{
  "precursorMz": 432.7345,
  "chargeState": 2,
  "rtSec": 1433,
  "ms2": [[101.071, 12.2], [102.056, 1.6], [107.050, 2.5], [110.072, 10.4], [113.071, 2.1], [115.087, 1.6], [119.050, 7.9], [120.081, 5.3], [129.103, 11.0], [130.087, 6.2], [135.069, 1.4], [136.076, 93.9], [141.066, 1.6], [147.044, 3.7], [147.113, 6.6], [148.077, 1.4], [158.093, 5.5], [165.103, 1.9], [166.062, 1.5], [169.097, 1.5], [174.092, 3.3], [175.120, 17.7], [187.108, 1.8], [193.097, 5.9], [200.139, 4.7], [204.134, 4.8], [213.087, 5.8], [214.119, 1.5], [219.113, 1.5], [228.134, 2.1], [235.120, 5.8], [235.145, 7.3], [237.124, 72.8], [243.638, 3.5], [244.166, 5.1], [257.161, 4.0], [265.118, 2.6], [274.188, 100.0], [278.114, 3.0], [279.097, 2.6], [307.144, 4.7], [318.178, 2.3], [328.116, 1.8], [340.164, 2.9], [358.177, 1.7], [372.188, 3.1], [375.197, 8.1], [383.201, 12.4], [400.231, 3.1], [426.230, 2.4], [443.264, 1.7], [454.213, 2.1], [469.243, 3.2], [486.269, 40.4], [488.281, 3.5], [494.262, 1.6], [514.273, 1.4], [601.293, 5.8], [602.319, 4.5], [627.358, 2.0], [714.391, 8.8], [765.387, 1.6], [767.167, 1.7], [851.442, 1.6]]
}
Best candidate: VYNIGNGK, probability 99%
PTMs: none
Elemental formula: C38H61N11O12
Error: +5.0 ppm
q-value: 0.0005
Peak labels: y1 (147.113), y2 (204.134), y3 (318.178), y4 (375.197), y5 (488.281), y6 (602.319), y7 (765.387), y7 2+ (383.201), y1-H2O (129.103), y1-NH3 (130.087), y2-NH3 (187.108), y4-NH3 (358.177), a2 (235.145), imm Y (136.076)
Probable second peptide in the scan: YGEPHSLNPQR, charge 3, m/z 433.22; its peaks: y1 (175.120), y3 (400.231), y4 (514.273), y5 (627.358), y6 (714.391), y7 (851.442)

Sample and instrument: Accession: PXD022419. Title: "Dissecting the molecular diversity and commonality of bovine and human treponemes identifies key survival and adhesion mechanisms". Sample details: material: cell pellet. The peptides come from proteins digested with trypsin. Note that the instrument was Q Exactive.